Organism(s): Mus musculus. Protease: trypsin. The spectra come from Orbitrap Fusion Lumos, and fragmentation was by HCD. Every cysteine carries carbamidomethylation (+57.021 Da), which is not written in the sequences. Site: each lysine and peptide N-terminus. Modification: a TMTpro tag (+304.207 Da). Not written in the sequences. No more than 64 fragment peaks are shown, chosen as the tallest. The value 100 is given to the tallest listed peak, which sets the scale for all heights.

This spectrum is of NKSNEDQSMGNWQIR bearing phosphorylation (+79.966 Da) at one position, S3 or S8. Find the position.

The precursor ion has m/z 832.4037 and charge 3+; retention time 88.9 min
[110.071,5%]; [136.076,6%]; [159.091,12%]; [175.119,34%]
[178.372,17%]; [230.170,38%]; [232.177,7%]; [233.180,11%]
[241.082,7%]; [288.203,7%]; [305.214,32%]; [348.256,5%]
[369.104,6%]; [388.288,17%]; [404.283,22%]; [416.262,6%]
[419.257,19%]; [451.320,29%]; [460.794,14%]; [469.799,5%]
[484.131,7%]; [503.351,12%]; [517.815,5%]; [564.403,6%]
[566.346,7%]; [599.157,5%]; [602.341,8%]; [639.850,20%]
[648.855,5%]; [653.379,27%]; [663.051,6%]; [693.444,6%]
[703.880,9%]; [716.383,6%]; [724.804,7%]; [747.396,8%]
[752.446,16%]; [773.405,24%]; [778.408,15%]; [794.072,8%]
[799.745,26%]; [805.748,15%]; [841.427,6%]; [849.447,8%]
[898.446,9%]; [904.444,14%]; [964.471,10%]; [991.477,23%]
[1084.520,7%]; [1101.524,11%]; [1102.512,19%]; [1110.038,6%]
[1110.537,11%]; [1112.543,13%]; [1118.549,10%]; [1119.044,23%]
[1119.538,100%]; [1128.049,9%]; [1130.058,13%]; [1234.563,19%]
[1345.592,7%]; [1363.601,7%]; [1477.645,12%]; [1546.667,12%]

The site that agrees with y9 at 1119.538, y10 at 1234.563 and y12 at 1477.645 is S3 and not S8. NKS[+79.9663]NEDQSMGNWQIR, modified at S3.

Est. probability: 0.99
Fragment assignments:
imm. W 159.09
y1 175.12
y2 288.20
whole tag 305.21
y3 416.26
b1 419.26
b3-H3PO4^2 460.79
b4-H3PO4^2 517.82
y4 602.34
b6-H3PO4^2 639.85
b7-H3PO4^2 703.88
y5 716.38
b8-H3PO4^2 747.40
y6 773.41
p-H3PO4^3 799.75
b10-H3PO4^2 841.43
b11-H3PO4^2 898.45
y7 904.44
y8 991.48
y9-H2O 1101.52
y9-NH3 1102.51
y9 1119.54
y10 1234.56
y11-H2O 1345.59
y11 1363.60
y12 1477.65
y13-H3PO4 1546.67